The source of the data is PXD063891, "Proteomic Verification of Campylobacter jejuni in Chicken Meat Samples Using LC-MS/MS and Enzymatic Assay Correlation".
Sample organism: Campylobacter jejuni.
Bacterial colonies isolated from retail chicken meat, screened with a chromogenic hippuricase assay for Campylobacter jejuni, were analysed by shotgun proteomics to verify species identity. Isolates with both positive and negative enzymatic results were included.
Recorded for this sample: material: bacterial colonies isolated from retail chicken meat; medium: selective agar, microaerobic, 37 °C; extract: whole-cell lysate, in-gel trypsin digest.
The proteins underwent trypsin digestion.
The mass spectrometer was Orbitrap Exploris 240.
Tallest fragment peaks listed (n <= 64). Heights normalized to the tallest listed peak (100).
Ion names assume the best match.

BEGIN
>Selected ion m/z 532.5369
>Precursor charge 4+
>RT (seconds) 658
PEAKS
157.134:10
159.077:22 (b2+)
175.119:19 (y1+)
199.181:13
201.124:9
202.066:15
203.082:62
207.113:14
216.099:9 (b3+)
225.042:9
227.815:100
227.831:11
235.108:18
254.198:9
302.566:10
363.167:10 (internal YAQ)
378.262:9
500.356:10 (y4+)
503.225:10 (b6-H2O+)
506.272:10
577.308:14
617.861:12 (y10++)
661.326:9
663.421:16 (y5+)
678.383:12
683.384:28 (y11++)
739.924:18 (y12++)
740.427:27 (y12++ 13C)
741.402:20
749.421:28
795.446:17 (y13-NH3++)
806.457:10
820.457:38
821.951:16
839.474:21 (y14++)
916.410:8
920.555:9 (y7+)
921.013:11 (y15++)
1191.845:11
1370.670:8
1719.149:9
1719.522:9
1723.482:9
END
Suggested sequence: SAGAYAQLMGKEEKYVILR
Est. probability: 99%
Molecular formula: C95H155N25O28S
Intensity explained: 32%
Bond coverage: 11 of 18
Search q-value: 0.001
Protein: Large ribosomal subunit protein uL2 (rplB, Q9PLX4)
Species: Campylobacter jejuni